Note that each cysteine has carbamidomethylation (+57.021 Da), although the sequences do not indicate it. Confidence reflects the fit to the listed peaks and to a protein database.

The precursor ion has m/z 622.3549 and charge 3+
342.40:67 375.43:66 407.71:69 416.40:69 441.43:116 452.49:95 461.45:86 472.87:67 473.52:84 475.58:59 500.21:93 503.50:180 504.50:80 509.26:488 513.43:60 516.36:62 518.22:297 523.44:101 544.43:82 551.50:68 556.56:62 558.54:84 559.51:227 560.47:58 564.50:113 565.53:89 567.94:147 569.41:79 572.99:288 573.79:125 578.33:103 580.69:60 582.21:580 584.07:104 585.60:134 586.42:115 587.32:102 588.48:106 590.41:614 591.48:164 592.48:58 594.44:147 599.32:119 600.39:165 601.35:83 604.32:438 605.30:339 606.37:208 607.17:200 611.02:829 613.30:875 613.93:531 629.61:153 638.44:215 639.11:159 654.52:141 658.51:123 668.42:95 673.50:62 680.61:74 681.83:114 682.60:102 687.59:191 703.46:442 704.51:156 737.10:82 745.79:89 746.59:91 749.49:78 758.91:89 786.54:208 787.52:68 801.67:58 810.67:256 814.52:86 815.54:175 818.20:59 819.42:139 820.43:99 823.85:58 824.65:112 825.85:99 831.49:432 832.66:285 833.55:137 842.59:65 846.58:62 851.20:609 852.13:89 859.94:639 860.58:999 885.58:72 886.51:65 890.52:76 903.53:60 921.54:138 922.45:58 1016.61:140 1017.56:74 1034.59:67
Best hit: TVLNHLAATLQLSQEVK
Chance of being right: 99%
Chemical formula: C82H141N23O26; Precursor error: +0.6 ppm; Explained intensity: 33%; Backbone bonds with an ion: 10 of 16; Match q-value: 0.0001; Taxon: Chlamydomonas reinhardtii; Neutral mass: 1864.043 Da
Marked peaks: 461.45 (b9++) | 472.87 (y8++) | 503.50 (y4+) | 504.50 (y4+ iso1) | 518.22 (b10++ or y14+++) | 523.44 (y9++) | 582.21 (b11++) | 590.41 (y5+) | 591.48 (y5+ iso1) | 594.44 (y11++) | 638.44 (b12++) | 703.46 (y6+) | 704.51 (y6+ iso1) | 749.49 (b7+) | 810.67 (b15++) | 814.52 (y7-NH3+) | 831.49 (y7+) | 832.66 (y7+ iso1) | 851.20 (b16-H2O++) | 859.94 (b16++) | 903.53 (b9-H2O+) | 921.54 (b9+) | 922.45 (b9+ iso1) | 1034.59 (b10+)

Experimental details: Species sampled: Chlamydomonas reinhardtii. The sample: run type: fraction series; material: whole cells; fraction: 50. The enzyme used for digestion was trypsin. Acquired with CID fragmentation. Fragment m/z values are accurate only to about 0.5.